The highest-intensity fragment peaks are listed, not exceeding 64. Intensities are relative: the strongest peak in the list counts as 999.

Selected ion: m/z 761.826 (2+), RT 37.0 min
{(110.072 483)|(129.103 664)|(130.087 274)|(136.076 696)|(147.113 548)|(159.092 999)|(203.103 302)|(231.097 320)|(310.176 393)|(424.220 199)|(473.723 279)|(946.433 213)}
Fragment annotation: 110.072 = imm. H; 129.103 = y1-H2O; 130.087 = y1-NH3; 136.076 = imm. Y; 147.113 = y1; 159.092 = imm. W; 203.103 = a2; 231.097 = b2; 310.176 = y2; 424.220 = y3; 473.723 = y8^2; 946.433 = y8
First choice: TEWC(+57.02)HDNGVNYK (0.90)
Chemical formula: C65H91N19O22S | Bond coverage: 5 of 11 | Protein match: Isoform 2 of Fibronectin (FN1, Q28377-2) | Organism: Equus caballus | Neutral mass: 1521.637 Da

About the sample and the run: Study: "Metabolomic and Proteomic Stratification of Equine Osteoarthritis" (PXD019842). Sample origin: Equus caballus. Sample conditions: material: synovial fluid; extract: ProteoMiner depleted. The protease used was trypsin. Note that the instrument was Q Exactive.